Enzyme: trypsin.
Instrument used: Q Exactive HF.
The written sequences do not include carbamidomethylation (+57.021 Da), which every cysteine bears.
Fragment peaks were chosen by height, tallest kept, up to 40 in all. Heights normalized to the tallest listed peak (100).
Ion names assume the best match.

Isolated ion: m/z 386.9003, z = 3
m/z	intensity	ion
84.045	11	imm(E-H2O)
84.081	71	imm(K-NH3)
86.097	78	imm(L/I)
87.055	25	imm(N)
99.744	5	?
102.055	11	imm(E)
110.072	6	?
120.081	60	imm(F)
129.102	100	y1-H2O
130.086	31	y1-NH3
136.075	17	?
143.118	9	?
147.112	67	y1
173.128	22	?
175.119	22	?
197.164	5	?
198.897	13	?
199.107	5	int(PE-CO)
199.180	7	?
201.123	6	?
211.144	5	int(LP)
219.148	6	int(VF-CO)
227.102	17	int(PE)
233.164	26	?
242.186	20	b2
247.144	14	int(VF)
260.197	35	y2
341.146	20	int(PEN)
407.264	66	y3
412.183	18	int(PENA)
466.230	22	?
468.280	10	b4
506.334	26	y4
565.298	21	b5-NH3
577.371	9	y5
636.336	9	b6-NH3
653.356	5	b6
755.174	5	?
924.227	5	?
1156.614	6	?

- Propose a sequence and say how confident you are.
  KLPENAVFLK (very strong, 99%)

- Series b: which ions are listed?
  b2, b4 and b6.

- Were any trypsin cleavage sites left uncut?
  Yes: after K1 (1 in all).